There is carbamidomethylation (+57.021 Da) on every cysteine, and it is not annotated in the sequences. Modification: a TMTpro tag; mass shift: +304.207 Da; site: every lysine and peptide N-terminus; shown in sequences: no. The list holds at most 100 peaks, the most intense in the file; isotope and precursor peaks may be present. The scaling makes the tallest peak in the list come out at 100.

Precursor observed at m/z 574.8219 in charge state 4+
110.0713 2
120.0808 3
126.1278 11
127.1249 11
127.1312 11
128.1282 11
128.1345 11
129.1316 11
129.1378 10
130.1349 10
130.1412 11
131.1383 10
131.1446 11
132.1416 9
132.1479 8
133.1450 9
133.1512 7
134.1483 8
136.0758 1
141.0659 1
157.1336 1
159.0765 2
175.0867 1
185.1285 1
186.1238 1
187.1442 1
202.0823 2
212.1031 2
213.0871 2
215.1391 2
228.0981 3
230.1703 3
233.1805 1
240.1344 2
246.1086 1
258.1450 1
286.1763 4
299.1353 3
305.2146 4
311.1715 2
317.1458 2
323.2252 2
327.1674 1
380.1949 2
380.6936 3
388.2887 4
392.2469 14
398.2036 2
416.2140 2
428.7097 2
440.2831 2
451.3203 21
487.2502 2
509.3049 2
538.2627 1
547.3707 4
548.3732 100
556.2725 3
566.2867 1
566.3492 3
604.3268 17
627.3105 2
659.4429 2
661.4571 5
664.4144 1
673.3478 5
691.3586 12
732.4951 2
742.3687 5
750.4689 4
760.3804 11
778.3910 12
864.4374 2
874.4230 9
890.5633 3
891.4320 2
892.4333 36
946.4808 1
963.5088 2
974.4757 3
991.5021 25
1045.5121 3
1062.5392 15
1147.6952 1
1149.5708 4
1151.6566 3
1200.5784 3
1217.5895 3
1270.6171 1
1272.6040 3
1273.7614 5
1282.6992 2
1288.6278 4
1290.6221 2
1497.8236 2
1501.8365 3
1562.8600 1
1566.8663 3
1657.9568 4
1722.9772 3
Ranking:
1. SPDSSNVASSAVGTALPK [very high, 99%]
PTMs: only the fixed ones | Intensity explained: 81% | Bonds covered: 13 of 17 | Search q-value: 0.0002 | Protein: HECT domain E3 ubiquitin protein ligase 4 (Hectd4, A0A8I5ZZM0) | Protein positions: 2853-2870 | Protein's organism: Rattus norvegicus
Peak labels:
mz,ion
548.3732,y2
892.4333,b6
991.5021,b7
451.3203,y1
604.3268,b3
1062.5392,b8
392.2469,b1
691.3586,b4
778.3910,b5
130.1412,tag reporter
126.1278,tag reporter
760.3804,b5-18
128.1345,tag reporter
129.1316,tag reporter
128.1282,tag reporter
127.1312,tag reporter
131.1446,tag reporter
127.1249,tag reporter
131.1383,tag reporter
129.1378,tag reporter
130.1349,tag reporter
874.4230,b6-18
133.1450,tag reporter
132.1416,tag reporter
132.1479,tag reporter
134.1483,tag reporter
133.1512,tag reporter
673.3478,b4-18
661.4571,y3
305.2146,cleaved tag
1149.5708,b9
286.1763,int. TAL
228.0981,int. ASS-18
1045.5121,b8-17
890.5633,y6
974.4757,b7-17
202.0823,int. SN
240.1344,int. VAS-18
963.5088,a7
732.4951,y4
213.0871,int. PD
1290.6221,b11-17
864.4374,a6
159.0765,int. AS
317.1458,int. ASSA
157.1336,int. AL-28
1147.6952,y9
185.1285,int. AL
141.0659,int. AS-18
258.1450,int. VAS
246.1086,int. ASS

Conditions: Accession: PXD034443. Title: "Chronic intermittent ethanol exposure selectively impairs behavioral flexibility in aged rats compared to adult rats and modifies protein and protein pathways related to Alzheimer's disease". Sample organism: Rattus norvegicus. Enzyme used for proteolysis: trypsin. These spectra were measured on Q Exactive HF.